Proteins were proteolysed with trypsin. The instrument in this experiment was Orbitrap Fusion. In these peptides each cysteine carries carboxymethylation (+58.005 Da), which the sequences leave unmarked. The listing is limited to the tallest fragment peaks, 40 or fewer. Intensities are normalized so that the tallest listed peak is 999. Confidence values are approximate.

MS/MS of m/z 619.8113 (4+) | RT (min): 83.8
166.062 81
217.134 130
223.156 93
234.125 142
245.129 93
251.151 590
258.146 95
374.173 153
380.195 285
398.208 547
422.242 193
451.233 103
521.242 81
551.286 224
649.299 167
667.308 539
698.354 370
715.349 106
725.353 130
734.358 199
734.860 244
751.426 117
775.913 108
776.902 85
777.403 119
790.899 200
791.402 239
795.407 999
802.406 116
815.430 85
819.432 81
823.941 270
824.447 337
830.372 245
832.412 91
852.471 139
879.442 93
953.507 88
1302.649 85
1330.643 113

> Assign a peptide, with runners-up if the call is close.
LHEATDYPWRPTLTPFEFQK, probability 0.99

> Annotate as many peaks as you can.
422.242 = y3, 551.286 = y4, 698.354 = y5, 795.407 = y6, 398.208 = y6(2+), 823.941 = y13(2+), 251.151 = b2, 380.195 = b3, 451.233 = b4, 667.308 = b6, 830.372 = b7, 734.358 = b12(2+), 790.899 = b13(2+), 258.146 = y2-NH3, 777.403 = y6-H2O, 815.430 = y13-NH3(2+), 649.299 = b6-H2O, 725.353 = b12-H2O(2+), 832.412 = b14-H2O(2+), 223.156 = a2, 217.134 = internal PF-CO, 245.129 = internal PF, 374.173 = internal PFE, 521.242 = internal PFEF, 751.426 = internal PWRPTL, 734.860 = b12(2+) iso1, 791.402 = b13(2+) iso1, 824.447 = y13(2+) iso1

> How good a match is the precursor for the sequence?
We calculate m/z 619.8129, so the error is -2.5 ppm.

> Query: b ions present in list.
b2, b3, b4, b6, b7, b12 and b13.

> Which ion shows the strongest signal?
It is y6 at m/z 795.407: the last 6 residues (PFEFQK), charge 1+.

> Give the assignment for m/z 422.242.
m/z 422.242 is identified as y3, representing the last 3 residues (FQK), charge 1+.